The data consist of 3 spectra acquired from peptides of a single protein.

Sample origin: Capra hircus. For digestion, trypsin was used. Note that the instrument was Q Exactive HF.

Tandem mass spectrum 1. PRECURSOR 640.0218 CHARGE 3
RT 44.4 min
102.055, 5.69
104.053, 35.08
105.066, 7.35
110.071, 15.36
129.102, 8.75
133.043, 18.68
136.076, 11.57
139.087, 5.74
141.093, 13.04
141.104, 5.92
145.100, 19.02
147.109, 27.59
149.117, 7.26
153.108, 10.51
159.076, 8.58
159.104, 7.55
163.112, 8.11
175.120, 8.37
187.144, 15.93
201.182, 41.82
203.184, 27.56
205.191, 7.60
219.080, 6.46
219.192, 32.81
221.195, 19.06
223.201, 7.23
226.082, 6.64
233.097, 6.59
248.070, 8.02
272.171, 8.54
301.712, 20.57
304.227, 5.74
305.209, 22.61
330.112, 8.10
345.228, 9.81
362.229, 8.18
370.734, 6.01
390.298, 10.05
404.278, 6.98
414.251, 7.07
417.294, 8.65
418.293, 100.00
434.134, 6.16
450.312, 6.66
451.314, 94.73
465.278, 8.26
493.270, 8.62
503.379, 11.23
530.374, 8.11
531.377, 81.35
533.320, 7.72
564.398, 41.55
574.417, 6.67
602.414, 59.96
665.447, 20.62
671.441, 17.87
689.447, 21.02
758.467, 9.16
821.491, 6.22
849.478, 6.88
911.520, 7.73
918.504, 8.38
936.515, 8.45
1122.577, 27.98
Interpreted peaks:
418.293,b1
451.314,y1
531.377,b2
602.414,b3
564.398,y2
104.053,immonium M
1122.577,b8
305.209,whole tag
689.447,b4
665.447,y3
133.043,immonium C(cam)
671.441,b4-H2O
503.379,a2
390.298,a1
159.076,int. AS
936.515,b6
918.504,b6-H2O
248.070,int. SC(cam)
911.520,y5
849.478,b5
574.417,a3
434.134,int. C(cam)SAD
ID: (itraq8)-LLASC(cam)SADMTIK(itraq8)
Match probability: 99%

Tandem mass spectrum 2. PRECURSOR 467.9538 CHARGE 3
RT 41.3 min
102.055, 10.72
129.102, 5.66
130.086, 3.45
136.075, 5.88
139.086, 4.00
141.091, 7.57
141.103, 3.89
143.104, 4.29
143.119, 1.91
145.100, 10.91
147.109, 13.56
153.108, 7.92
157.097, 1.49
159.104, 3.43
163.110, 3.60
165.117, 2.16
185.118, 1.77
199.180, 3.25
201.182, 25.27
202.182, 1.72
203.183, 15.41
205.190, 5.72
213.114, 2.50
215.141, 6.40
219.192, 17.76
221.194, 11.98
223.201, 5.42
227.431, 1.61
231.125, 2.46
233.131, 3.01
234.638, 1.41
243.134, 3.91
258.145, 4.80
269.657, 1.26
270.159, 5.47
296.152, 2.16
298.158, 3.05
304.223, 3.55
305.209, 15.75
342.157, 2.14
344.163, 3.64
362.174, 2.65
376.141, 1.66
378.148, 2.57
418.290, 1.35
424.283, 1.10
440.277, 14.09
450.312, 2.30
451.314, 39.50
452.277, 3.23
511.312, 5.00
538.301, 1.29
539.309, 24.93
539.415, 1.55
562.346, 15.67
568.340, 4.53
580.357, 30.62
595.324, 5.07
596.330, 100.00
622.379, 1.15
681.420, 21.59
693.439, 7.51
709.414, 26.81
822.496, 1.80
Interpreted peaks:
596.330,b3
451.314,y1
580.357,y2
709.414,b4
539.309,b2
681.420,a4
305.209,whole tag
562.346,y2-H2O
440.277,a1
102.055,immonium E
693.439,y3
136.075,immonium Y
511.312,a2
568.340,a3
243.134,int. LE
822.496,b5
ID: (itraq8)-YAGLLEK(itraq8)
Match probability: 98%

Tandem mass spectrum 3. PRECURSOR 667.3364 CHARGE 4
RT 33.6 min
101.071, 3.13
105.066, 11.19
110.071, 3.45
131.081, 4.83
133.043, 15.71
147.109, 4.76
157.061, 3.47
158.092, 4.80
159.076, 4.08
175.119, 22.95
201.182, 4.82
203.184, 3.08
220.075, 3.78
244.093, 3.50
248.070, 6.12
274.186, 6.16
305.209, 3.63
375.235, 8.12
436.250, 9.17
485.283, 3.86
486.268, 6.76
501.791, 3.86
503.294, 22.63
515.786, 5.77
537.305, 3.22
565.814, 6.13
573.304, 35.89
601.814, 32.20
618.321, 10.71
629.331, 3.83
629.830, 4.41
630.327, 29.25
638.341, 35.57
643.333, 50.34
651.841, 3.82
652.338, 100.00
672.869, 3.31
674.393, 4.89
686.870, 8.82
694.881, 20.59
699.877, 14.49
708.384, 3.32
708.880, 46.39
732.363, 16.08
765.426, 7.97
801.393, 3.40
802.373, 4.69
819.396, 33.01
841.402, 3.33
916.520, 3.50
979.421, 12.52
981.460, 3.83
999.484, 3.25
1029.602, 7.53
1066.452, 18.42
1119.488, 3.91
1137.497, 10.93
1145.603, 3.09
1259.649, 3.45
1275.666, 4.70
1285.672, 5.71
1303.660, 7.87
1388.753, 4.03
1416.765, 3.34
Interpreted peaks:
652.338,b9(2+)
643.333,b9-H2O(2+)
708.880,b10(2+)
573.304,b7(2+)
819.396,y7
601.814,b8(2+)
175.119,y1
503.294,y4
1066.452,y9
732.363,y6
133.043,immonium C(cam)
699.877,b10-H2O(2+)
979.421,y8
1137.497,y10
618.321,y5
436.250,b1
375.235,y3
765.426,b11(2+)
1303.660,b9
486.268,y4-NH3
274.186,y2
248.070,int. SC(cam)
515.786,b6(2+)
1285.672,b9-H2O
674.393,b3-NH3
131.081,int. GT-CO
158.092,y1-NH3
802.373,y7-NH3
159.076,int. GT
1388.753,a10
1119.488,y10-H2O
485.283,y4-H2O
220.075,int. SC(cam)-CO
244.093,int. QD
801.393,y7-H2O
1416.765,b10
101.071,immonium Q
1145.603,b7
ID: (itraq8)-MVRPNQDGTLIASC(cam)SNDQTVR
Match probability: 99%

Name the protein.
Platelet-activating factor acetylhydrolase IB subunit alpha (PAFAH1B1, A0A452FXN5).

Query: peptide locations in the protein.
YAGLLEK (47-53), LLASCSADMTIK (164-175), MVRPNQDGTLIASCSNDQTVR (239-259).

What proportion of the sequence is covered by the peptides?
10%, that is 40 of 410 residues.